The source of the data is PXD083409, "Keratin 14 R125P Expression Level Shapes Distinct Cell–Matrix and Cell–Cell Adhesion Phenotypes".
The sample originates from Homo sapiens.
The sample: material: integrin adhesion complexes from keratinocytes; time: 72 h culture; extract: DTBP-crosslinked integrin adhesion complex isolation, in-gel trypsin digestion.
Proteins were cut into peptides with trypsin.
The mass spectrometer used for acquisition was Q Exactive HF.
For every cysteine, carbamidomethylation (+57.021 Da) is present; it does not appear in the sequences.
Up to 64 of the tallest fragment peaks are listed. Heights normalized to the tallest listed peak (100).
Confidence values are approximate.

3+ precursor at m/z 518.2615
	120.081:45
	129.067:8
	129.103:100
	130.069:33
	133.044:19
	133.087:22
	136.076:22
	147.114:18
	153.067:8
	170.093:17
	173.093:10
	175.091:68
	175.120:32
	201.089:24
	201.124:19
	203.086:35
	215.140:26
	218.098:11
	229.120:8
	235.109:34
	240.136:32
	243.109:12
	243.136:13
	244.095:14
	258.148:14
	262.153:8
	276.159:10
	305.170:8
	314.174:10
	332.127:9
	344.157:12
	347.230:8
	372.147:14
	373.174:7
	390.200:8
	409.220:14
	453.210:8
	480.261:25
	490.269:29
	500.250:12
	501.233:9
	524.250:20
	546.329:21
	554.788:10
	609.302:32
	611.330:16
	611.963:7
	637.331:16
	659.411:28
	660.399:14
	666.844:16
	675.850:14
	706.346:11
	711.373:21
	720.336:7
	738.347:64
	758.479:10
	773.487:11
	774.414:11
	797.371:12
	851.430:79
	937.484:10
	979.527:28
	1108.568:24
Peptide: MAELEKLEEAFSR
Conf.: 0.99
Bond coverage: 12 of 12; Protein: Leucine zipper protein 1 (LUZP1, Q86V48); Protein's organism: Homo sapiens
Peak annotations:
	120.081:45 Imm-F
	129.067:8 none
	129.103:100 none
	130.069:33 none
	133.044:19 none
	133.087:22 none
	136.076:22 none
	147.114:18 none
	153.067:8 none
	170.093:17 none
	173.093:10 AE-CO internal
	175.091:68 a_2
	175.120:32 y_1
	201.089:24 AE internal
	201.124:19 none
	203.086:35 b_2
	215.140:26 EL-CO internal
	218.098:11 none
	229.120:8 none
	235.109:34 FS internal
	240.136:32 EK-H2O internal
	243.109:12 none
	243.136:13 EL internal
	244.095:14 none
	258.148:14 EK internal
	262.153:8 y_2
	276.159:10 none
	305.170:8 none
	314.174:10 AEL internal
	332.127:9 b_3
	344.157:12 none
	347.230:8 none
	372.147:14 none
	373.174:7 none
	390.200:8 none
	409.220:14 y_3
	453.210:8 none
	480.261:25 y_4
	490.269:29 y_8++
	500.250:12 none
	501.233:9 none
	524.250:20 none
	546.329:21 none
	554.788:10 y_9++
	609.302:32 y_5
	611.330:16 y_10++
	611.963:7 none
	637.331:16 none
	659.411:28 none
	660.399:14 none
	666.844:16 y_11-H2O++
	675.850:14 y_11++
	706.346:11 none
	711.373:21 y_12++
	720.336:7 y_6-H2O
	738.347:64 y_6
	758.479:10 none
	773.487:11 none
	774.414:11 none
	797.371:12 none
	851.430:79 y_7
	937.484:10 none
	979.527:28 y_8
	1108.568:24 y_9